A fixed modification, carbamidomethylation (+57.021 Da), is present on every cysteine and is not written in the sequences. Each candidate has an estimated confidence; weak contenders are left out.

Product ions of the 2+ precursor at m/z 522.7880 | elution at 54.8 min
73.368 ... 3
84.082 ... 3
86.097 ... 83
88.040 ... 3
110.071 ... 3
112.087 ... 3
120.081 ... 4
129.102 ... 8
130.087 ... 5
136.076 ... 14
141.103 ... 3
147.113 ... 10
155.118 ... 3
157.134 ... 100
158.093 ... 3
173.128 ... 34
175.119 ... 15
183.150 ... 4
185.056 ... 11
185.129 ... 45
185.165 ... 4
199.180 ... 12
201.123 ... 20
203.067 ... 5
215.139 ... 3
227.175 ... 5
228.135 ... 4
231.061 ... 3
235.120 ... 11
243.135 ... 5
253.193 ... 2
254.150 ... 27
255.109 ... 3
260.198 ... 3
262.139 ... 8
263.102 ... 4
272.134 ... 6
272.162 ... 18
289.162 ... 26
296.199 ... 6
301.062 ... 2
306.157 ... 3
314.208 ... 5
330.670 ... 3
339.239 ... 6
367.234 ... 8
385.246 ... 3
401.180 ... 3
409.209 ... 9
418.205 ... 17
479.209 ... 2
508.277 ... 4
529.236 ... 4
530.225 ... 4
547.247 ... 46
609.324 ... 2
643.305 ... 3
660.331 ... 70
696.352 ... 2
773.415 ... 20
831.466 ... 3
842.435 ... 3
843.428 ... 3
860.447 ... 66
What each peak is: 175.119 is y_1 +R, 289.162 is y_2 +N, 418.205 is y_3 +E, 547.247 is y_4 +E, 660.331 is y_5 +L, 330.670 is y_5 2+, 773.415 is y_6 +L, 860.447 is y_7 +S, 185.129 is b_2 +AL, 272.162 is b_3 +S, 385.246 is b_4 +L, 158.093 is y_1-NH3, 272.134 is y_2-NH3, 401.180 is y_3-NH3, 529.236 is y_4-H2O, 530.225 is y_4-NH3, 643.305 is y_5-NH3, 842.435 is y_7-H2O, 843.428 is y_7-NH3, 254.150 is b_3-H2O, 367.234 is b_4-H2O, 157.134 is a_2, 173.128 is internal LS-CO, 199.180 is internal LL-CO, 201.123 is internal LS, 215.139 is internal LE-CO, 227.175 is internal LL, 243.135 is internal LE, 296.199 is internal LSL-H2O, 314.208 is internal LSL, 86.097 is imm. L/I, 112.087 is imm. R-NH3
Top hit: ALSLLEENR
Confidence in the match: near certain
Formula: C44H77N13O16 | Calculated mass: 1043.5611 Da | Share of listed intensity explained: 81% | Residues whose order the peaks leave open: A1-L2

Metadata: The study's record names Bos taurus and Mus musculus. Enzyme used for proteolysis: trypsin. Fragmentation: HCD; instrument: Q Exactive HF.